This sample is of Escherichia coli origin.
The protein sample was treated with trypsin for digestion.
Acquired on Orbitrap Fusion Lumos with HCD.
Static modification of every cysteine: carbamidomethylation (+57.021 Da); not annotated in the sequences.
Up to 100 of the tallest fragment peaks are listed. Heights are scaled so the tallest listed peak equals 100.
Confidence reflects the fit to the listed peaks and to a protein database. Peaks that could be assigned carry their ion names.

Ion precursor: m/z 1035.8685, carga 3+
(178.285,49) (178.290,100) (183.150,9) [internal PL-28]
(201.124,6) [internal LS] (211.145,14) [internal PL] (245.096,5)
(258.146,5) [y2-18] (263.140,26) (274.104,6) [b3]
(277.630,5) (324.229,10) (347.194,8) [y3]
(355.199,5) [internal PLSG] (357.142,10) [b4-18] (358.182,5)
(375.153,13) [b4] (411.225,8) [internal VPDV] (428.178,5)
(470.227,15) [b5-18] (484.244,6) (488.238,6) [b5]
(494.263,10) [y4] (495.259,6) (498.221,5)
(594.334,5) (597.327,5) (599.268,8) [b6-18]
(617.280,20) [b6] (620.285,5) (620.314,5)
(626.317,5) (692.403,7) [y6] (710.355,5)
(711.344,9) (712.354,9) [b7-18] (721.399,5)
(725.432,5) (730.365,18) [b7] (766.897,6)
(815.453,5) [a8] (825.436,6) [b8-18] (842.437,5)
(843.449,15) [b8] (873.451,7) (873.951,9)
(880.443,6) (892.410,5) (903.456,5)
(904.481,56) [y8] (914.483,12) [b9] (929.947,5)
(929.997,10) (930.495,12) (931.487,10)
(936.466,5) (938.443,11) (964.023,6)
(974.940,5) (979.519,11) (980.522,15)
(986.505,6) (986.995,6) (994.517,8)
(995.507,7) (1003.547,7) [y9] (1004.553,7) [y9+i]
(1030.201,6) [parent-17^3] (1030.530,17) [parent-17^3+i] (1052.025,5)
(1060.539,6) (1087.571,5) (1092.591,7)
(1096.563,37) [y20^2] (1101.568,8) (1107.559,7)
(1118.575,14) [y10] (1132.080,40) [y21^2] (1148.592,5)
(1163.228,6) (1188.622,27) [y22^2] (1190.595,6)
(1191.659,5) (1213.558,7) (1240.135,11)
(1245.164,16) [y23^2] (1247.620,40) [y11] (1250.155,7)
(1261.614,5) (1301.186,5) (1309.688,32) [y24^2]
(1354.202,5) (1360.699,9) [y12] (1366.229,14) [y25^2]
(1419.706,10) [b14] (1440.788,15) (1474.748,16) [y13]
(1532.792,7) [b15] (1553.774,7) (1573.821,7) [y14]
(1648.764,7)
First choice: DTGTIEIIAPLSGEIVNIEDVPDVVFAEK with a sodium ion in place of a proton (+21.982 Da); the site is not settled
Assignment confidence: 90%
Not ruled out: none
Organism: Escherichia coli | Neutral mass: 3104.584 Da